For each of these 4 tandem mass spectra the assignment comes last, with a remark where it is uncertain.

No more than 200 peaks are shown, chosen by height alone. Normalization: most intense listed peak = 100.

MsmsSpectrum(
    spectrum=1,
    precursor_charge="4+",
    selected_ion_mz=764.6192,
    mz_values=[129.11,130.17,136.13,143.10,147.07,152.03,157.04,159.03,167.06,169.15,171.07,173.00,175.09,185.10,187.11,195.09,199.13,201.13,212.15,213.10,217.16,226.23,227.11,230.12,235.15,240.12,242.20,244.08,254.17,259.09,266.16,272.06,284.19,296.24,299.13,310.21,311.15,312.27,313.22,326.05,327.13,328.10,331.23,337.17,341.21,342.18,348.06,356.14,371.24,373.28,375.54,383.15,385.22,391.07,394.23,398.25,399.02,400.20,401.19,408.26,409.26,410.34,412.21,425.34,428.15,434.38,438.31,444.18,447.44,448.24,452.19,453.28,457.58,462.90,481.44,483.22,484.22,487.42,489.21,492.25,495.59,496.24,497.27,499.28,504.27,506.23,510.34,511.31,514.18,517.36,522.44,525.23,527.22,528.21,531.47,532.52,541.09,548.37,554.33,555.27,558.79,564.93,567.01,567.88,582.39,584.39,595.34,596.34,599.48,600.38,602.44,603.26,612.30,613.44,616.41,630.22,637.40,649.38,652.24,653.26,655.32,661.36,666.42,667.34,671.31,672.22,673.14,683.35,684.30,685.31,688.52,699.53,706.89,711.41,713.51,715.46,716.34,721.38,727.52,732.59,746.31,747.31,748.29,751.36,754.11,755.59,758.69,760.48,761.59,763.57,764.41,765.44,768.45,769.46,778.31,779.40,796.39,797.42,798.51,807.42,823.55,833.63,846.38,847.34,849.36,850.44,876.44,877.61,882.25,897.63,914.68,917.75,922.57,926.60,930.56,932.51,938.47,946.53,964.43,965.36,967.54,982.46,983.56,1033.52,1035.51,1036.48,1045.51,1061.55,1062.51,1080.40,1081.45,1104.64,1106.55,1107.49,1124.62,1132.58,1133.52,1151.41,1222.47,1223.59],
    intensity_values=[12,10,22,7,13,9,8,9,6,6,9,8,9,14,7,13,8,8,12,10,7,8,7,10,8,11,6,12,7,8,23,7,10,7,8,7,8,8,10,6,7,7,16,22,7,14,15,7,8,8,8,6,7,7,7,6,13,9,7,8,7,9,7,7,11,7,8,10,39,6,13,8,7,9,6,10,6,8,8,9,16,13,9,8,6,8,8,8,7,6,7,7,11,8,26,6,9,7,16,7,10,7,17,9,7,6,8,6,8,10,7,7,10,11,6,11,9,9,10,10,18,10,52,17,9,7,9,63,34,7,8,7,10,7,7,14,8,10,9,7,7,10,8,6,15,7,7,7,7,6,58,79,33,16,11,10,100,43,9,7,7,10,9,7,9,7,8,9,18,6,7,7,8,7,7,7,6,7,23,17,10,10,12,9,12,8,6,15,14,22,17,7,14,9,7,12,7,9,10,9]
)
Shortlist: none found

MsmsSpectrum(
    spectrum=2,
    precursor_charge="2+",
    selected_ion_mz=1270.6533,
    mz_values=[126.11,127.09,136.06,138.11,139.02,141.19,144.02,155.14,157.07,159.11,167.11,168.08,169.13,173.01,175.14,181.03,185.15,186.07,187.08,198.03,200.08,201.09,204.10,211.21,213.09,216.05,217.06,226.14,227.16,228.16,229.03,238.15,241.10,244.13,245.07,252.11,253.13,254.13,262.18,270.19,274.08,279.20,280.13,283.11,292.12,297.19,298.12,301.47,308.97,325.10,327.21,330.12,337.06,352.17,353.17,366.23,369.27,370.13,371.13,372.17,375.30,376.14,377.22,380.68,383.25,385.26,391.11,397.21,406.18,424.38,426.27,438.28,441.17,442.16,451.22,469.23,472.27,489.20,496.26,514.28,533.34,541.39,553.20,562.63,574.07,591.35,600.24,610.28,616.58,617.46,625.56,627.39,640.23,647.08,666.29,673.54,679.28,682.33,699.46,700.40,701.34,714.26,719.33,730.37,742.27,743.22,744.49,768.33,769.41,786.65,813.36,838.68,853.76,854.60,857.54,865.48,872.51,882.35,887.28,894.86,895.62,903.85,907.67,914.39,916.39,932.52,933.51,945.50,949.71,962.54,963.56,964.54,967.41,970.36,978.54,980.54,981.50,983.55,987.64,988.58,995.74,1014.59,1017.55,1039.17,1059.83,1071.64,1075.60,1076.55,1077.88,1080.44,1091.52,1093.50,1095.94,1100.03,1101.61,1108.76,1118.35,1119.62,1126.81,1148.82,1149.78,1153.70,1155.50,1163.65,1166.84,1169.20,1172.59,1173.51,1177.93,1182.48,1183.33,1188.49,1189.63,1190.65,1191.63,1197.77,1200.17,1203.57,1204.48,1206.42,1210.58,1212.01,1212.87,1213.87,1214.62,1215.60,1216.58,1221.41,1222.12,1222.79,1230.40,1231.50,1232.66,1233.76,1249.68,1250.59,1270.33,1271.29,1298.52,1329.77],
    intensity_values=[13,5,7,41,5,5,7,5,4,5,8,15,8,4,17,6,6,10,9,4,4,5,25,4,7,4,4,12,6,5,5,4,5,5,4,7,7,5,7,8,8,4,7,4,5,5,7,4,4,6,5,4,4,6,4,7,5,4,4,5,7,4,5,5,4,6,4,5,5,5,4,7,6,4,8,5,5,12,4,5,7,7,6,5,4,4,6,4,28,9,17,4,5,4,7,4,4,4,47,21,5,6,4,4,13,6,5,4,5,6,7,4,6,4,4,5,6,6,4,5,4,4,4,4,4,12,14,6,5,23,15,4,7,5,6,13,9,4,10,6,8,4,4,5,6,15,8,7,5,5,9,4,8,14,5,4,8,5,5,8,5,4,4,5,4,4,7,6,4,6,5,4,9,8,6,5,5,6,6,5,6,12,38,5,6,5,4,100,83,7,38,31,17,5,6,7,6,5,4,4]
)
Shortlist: none found

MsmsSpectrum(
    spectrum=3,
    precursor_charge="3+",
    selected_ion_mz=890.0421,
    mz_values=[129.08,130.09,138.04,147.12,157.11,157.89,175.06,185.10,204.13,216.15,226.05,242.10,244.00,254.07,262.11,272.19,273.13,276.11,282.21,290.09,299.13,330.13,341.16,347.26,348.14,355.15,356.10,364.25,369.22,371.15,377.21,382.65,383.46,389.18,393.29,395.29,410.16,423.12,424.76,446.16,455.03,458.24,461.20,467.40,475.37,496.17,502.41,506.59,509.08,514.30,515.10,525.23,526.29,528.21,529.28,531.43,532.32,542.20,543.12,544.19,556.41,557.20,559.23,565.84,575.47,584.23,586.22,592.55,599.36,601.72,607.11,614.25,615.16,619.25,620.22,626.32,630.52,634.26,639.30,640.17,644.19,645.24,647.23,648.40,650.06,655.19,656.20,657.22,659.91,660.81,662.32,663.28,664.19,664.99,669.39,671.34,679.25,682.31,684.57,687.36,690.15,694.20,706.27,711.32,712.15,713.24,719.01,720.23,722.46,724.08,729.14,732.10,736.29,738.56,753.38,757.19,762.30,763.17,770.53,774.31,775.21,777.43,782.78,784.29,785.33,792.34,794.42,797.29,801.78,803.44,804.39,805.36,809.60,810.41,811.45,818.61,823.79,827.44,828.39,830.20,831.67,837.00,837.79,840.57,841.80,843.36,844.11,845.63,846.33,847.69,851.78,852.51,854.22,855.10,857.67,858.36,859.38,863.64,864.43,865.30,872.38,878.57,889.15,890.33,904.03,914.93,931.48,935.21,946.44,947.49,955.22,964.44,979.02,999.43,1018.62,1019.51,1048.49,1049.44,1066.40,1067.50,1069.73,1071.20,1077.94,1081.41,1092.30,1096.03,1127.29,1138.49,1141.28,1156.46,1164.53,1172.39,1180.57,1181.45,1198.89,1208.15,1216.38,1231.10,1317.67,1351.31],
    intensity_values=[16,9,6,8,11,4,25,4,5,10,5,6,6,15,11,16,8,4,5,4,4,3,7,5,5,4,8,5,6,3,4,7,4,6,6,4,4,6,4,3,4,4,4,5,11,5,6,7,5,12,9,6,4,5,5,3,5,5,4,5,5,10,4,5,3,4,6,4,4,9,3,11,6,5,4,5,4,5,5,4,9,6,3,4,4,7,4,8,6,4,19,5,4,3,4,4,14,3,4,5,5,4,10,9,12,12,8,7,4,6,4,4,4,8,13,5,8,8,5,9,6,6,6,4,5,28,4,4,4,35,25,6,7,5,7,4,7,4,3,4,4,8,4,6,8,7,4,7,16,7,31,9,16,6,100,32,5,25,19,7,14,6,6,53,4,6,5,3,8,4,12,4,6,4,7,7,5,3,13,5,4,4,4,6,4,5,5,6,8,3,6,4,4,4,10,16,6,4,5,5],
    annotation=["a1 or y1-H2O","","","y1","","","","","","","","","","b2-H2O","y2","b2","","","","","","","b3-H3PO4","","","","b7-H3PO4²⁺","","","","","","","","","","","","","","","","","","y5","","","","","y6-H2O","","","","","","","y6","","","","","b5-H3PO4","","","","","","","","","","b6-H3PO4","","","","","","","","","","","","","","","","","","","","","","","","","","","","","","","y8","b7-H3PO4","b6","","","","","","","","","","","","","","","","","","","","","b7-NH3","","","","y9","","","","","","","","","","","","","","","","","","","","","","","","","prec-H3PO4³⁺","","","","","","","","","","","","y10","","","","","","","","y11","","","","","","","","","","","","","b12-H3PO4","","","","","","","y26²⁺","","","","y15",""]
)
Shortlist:
1. RDS[Phospho]SEGPPGSEGDGGGQSKPSSGGGVDK [likely]
2. RDSS[Phospho]EGPPGSEGDGGGQSKPSSGGGVDK [long shot]
Positional isomers that this scan does not fully resolve.
Taxon: Mus musculus

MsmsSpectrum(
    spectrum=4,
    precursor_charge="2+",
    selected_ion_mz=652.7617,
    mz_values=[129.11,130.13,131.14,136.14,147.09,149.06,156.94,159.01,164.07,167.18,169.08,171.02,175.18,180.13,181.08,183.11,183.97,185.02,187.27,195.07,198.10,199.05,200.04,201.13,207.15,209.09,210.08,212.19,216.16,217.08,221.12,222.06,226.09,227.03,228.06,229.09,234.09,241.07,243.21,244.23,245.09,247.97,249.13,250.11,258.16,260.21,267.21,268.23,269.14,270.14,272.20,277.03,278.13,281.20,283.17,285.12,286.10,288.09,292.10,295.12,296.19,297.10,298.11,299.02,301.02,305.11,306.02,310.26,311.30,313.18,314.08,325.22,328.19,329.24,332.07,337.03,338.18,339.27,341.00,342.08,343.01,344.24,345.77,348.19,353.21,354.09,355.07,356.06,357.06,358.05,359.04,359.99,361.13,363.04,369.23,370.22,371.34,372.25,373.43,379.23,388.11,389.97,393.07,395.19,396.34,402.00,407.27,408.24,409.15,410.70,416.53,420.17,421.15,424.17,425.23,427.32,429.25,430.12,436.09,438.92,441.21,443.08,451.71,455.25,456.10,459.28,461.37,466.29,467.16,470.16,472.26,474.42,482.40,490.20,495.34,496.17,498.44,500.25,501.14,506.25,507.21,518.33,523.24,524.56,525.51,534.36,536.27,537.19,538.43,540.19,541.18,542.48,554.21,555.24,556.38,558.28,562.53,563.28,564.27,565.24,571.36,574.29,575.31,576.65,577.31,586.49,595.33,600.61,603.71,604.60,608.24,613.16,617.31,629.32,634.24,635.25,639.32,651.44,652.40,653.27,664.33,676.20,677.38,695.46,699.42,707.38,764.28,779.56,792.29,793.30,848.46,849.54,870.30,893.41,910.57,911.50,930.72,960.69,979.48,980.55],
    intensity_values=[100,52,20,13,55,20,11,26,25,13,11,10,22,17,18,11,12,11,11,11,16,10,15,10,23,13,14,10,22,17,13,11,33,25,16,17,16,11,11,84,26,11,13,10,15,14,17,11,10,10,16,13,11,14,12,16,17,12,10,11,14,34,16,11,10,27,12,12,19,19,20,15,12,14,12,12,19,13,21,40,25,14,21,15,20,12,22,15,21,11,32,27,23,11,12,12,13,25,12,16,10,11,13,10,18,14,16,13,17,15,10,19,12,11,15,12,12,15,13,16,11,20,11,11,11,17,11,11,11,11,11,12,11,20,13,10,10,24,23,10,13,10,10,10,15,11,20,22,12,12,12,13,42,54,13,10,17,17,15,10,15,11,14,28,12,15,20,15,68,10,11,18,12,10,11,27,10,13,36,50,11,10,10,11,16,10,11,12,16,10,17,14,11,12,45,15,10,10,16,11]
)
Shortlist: unknown

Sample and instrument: Organism: Mus musculus. These spectra were measured on Orbitrap Fusion Lumos. Expect fragment mass errors of up to 0.5 m/z.